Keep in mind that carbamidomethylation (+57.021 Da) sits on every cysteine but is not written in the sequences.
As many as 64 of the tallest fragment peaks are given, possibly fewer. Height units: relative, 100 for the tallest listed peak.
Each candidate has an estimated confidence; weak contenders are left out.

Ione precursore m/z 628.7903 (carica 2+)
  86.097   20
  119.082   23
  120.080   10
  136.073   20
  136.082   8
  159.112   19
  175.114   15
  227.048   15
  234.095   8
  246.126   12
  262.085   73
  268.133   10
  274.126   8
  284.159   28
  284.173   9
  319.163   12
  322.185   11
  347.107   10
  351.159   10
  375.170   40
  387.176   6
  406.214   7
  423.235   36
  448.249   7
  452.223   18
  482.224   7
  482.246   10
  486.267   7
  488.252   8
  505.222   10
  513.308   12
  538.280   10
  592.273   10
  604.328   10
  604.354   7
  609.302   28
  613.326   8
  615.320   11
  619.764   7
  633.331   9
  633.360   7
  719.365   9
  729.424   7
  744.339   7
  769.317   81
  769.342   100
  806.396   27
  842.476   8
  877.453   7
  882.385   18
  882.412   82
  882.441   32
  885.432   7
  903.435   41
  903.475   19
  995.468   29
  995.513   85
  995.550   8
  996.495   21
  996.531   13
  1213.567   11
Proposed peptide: TCLICADTFR 0.99
Mods: only the fixed ones; Molecular formula: C52H85N15O17S2; Theoretical neutral mass: 1255.5689 Da; Share of listed intensity explained: 42%; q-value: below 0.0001; Order not shown by the fragments: T1-C2, A6-D7, F9-R10
Explained peaks: 86.097 [L/I immonium] | 120.080 [F immonium] | 262.085 [b2] | 322.185 [y2] | 375.170 [b3] | 406.214 [y3-NH3] | 423.235 [y3] | 488.252 [b4] | 592.273 [y5-NH3] | 609.302 [y5] | 769.342 [y6] | 882.412 [y7] | 995.513 [y8]

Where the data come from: The biological material was derived from Homo sapiens. Conditions of this sample: material: induced pluripotent stem cells; strain: 32R1-P32. Protease used: trypsin. Mass spectrometer: TripleTOF 5600.